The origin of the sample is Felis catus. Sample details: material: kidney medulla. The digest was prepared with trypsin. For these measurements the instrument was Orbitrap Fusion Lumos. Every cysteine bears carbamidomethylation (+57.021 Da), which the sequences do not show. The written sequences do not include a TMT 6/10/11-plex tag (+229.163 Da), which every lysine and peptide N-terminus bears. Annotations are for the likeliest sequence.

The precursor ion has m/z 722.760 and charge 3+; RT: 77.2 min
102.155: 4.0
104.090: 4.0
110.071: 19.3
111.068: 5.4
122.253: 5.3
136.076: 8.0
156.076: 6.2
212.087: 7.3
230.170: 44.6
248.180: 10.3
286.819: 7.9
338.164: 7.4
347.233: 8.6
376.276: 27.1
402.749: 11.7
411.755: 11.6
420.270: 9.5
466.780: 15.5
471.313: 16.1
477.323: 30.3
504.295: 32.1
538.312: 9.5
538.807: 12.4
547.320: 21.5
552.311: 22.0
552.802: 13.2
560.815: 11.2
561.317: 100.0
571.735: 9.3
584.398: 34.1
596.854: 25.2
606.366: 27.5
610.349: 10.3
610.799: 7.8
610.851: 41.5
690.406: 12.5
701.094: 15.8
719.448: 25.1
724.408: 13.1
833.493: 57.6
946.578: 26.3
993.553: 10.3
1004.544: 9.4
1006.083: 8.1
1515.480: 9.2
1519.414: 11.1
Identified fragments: 376.276 y(1) +K; 477.323 y(2) +T; 606.366 y(3) +E; 719.448 y(4) +L; 833.493 y(5) +N; 946.578 y(6) +I; 471.313 b(2) +QI; 584.398 b(3) +L; 411.755 b(5)^2 +HT; 504.295 b(7)^2 +QG; 561.317 b(8)^2 +N; 610.851 b(9)^2 +V; 724.408 b(11)^2 +IN; 402.749 b(5)-H2O^2; 466.780 b(6)-H2O^2; 552.311 b(8)-H2O^2; 552.802 b(8)-NH3^2; 110.071 immonium H; 230.170 cleaved tag
Proposed peptides:
1. QILHTQGNVINLETK [99%]
Calculated monoisotopic mass: 2165.2574 Da; Cleavages seen: 11 of 14; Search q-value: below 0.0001; Protein: Solute carrier family 15 member 2 (SLC15A2, A0ABI7YTD8); Residues: 722-736; Taxon: Felis catus